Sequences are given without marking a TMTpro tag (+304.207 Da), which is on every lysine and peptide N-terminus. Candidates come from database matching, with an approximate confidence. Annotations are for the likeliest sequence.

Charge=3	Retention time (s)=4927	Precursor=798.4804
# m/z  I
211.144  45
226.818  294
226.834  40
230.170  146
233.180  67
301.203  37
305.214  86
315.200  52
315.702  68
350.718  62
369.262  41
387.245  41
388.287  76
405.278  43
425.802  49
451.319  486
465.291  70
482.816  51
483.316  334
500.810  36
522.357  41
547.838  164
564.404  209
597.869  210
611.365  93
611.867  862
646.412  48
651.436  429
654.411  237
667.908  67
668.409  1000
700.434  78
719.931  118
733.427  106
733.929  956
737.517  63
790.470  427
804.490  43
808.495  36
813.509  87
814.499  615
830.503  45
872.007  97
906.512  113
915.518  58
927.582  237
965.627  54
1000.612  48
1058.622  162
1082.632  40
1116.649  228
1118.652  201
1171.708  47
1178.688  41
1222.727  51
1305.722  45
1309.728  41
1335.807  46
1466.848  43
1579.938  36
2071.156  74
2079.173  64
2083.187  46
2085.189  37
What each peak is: 451.319 = y1 | 564.404 = y2 | 651.436 = y3 | 814.499 = y4 | 927.582 = y5 | 1058.622 = y6 | 1171.708 = y7 | 737.517 = b1 | 369.262 = b1++ | 425.802 = b2++ | 965.627 = b3 | 483.316 = b3++ | 547.838 = b4++ | 1222.727 = b5 | 611.867 = b5++ | 1335.807 = b6 | 668.409 = b6++ | 1466.848 = b7 | 733.929 = b7++ | 1579.938 = b8 | 790.470 = b8++ | 872.007 = b9++ | 915.518 = b10++ | 906.512 = b10-H2O++ | 305.214 = intact tag
Putative peptide: KLDEQLMIYSLK (secure)
Calculated mass: 2392.4221 Da | Error: -1.2 ppm | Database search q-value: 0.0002 | Observed mass: 2392.419 Da

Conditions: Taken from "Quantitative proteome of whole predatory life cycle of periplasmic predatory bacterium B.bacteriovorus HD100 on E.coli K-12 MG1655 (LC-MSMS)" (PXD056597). The origin of the sample is Bdellovibrio bacteriovorus HD100. Experimental condition: strain: HD100 and K-12 MG1655; material: cell pellet; genotype: wild type; medium: Ca/HEPES buffer. Protein cleavage by trypsin. Measured on Orbitrap Fusion Lumos.